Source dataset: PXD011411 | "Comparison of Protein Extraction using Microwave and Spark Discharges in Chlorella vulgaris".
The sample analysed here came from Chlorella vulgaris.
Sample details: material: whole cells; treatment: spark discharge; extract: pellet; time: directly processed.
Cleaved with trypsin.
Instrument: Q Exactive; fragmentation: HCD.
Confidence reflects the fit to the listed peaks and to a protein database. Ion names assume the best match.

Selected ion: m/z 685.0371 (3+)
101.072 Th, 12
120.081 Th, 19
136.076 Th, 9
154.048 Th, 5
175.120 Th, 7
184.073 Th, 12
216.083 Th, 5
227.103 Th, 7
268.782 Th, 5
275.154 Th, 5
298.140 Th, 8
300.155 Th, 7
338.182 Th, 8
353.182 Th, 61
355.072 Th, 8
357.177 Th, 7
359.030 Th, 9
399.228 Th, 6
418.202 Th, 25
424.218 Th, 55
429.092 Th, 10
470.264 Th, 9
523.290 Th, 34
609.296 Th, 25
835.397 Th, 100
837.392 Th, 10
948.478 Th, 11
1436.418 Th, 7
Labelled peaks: 101.072 [Q immonium]; 136.076 [Y immonium]; 175.120 [y1]; 227.103 [int(PE)]; 298.140 [int(PEA)]; 300.155 [int(LDA)]; 338.182 [y2]; 353.182 [b3]; 357.177 [int(DAVA)]; 418.202 [y7^2]; 424.218 [b4]; 523.290 [b5]; 609.296 [y5]; 835.397 [y7]; 948.478 [y8]
Possible peptides:
1. [-17.0265]-QLQAVLDAVAIIPEAAEYR [high]
Mods: cyclisation to pyroglutamate on the N-terminus | Theoretical neutral mass: 2052.0892 Da | Mass error: +0.2 ppm | Intensity explained: 78% | Backbone bonds with an ion: 8 of 18 | Source protein: Uncharacterized protein (D9Q98_009013, A0A9D4YTR0) | Protein's organism: Chlorella vulgaris | Order taken from the database: Q1-Q3, L6-I11, P13-E14, A15-E17